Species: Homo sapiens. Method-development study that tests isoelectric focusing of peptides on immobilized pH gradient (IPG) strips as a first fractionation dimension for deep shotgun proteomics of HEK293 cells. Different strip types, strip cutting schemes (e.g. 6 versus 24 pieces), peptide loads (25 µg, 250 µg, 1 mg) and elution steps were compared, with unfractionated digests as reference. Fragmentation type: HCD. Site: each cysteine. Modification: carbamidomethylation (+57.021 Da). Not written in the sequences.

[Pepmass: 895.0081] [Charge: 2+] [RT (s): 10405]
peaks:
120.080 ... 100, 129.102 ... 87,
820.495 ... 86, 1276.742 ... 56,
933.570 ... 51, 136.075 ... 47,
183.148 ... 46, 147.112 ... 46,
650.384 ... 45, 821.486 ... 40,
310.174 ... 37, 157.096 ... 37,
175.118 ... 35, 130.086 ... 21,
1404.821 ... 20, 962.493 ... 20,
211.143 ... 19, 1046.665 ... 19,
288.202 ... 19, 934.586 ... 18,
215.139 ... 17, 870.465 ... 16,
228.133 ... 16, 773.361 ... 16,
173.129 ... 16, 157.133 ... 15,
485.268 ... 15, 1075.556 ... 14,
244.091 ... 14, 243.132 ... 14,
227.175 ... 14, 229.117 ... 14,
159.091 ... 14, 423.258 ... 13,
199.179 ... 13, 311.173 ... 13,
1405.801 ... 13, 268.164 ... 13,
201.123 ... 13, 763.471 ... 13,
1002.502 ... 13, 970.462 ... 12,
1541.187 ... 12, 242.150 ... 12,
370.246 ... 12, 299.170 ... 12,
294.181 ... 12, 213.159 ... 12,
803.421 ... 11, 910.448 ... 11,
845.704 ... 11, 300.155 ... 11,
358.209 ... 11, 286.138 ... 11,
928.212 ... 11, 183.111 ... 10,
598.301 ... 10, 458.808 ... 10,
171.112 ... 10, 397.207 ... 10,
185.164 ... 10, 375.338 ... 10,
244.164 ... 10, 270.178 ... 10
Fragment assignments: 147.112: y1; 310.174: y2; 423.258: y3; 650.384: y6; 763.471: y7; 820.495: y8; 933.570: y9; 1046.665: y10; 1276.742: y12; 157.096: b2; 270.178: b3; 130.086: y1-NH3; 129.102: a2; 171.112: internal LG; 185.164: internal VL-CO; 199.179: internal LL-CO; 201.123: internal LD-CO; 213.159: internal VL; 215.139: internal EL-CO; 227.175: internal LL; 228.133: internal GLG; 229.117: internal LD; 243.132: internal EL; 244.091: internal DGA; 286.138: internal LDG; 136.075: immonium Y
Peptide: GVLDGATELLGLGGLLYK - confident
Chemical formula: C82H137N19O25
Theoretical neutral mass: 1788.0033 Da
Error: -0.9 ppm
Matched intensity: 52%
Backbone bonds with an ion: 11 of 17
Observed mass: 1788.002 Da